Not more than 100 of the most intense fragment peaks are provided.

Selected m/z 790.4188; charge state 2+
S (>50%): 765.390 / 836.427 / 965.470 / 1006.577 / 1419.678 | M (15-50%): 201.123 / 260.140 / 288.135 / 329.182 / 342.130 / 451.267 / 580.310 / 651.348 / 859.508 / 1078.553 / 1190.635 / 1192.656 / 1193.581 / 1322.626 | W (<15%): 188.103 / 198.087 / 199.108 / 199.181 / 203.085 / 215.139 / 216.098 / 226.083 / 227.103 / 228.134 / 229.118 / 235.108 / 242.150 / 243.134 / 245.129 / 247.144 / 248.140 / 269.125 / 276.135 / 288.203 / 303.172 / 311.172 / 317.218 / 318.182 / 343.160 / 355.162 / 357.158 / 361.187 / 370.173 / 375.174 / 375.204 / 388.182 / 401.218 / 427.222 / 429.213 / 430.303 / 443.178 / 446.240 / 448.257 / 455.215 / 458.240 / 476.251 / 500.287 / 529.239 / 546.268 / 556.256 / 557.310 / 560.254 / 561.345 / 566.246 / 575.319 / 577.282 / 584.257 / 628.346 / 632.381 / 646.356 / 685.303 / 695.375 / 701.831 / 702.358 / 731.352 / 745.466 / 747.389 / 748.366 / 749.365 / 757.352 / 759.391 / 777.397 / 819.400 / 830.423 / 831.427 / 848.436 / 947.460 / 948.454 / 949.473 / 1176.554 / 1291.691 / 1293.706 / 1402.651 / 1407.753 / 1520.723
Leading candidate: ATNTWFNLAMLGLK (prob. 0.99)
Formula: C73H114N18O19S
Protein match: Superkiller protein 3 (SKI3, P17883)
Protein's organism: Saccharomyces cerevisiae
Neutral mass: 1578.823 Da
Residues whose order the peaks leave open: A1-T2, G12-K14
Peak annotations:
| m/z | ion |
|---|---|
| 269.125 | b3-H2O |
| 317.218 | y3 |
| 370.173 | b4-H2O |
| 388.182 | b4 |
| 430.303 | y4 |
| 556.256 | b5-H2O |
| 561.345 | y5 |
| 632.381 | y6 |
| 695.375 | y12-H2O(2+) |
| 745.466 | y7 |
| 859.508 | y8 |
| 948.454 | b8 |
| 1006.577 | y9 |
| 1192.656 | y10 |
| 1293.706 | y11 |
| 1407.753 | y12 |

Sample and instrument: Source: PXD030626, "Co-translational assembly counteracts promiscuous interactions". The sample material stems from Saccharomyces cerevisiae. Conditions of this sample: material: affinity pull-down eluate. Digest: trypsin. What were the spectra measured on? Orbitrap Fusion Lumos. Note that fragments of known charge are reported as if singly charged.